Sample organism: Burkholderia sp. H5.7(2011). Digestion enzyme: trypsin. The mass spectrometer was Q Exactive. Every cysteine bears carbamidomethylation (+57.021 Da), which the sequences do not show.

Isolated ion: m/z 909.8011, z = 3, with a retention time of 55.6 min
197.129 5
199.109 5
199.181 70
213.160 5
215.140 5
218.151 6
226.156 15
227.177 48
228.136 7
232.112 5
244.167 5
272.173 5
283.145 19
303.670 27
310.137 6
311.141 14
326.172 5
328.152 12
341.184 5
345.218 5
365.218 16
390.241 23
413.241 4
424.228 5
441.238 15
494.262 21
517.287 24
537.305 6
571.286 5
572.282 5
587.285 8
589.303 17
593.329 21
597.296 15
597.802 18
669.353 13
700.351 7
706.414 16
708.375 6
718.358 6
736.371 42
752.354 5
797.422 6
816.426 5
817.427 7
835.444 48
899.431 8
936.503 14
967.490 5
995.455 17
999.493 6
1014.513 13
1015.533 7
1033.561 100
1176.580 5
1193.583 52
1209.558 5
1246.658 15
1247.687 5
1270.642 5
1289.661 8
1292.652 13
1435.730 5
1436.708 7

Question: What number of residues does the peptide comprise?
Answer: It contains 22 residues.

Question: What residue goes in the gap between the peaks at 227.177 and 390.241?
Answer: The observed gap, 163.064, agrees with the residue mass of tyrosine (Y), 163.063.

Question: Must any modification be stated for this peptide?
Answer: No, nothing to report.

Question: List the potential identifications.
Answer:
- IIYFYPKDFTFVCPTEIVEFAK, probability 99%

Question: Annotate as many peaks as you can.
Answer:
218.151,y2+ +AK
365.218,y3+ +F
494.262,y4+ +E
593.329,y5+ +V
706.414,y6+ +I
835.444,y7+ +E
936.503,y8+ +T
1033.561,y9+ +P
517.287,y9++
1193.583,y10+ +C
597.296,y10++
1292.652,y11+ +V
1014.513,y17++
227.177,b2+ +II
390.241,b3+ +Y
537.305,b4+ +F
797.422,b6+ +YP
1435.730,b11+
718.358,b11++
1015.533,y9-H2O+
1176.580,y10-NH3+
1270.642,b10-H2O+
199.181,a2+
199.109,internal-PT
213.160,internal-IV
226.156,internal-PK
283.145,internal-YF-CO
310.137,internal-PTE-H2O
311.141,internal-YF
328.152,internal-PTE
341.184,internal-PKD
587.285,internal-IYFY
736.371,internal-PKDFTF
597.802,y10++ isotope

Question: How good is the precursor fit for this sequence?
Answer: Calculated m/z: 909.7975; error: +4.0 ppm.

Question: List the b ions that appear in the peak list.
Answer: b2, b3, b4, b6 and b11.

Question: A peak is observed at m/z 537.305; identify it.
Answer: m/z 537.305 is assigned as b4+, that is, the first 4 residues (IIYF), charge 1+.

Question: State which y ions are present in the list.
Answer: y2, y3, y4, y5, y6, y7, y8, y9, y10, y11 and y17.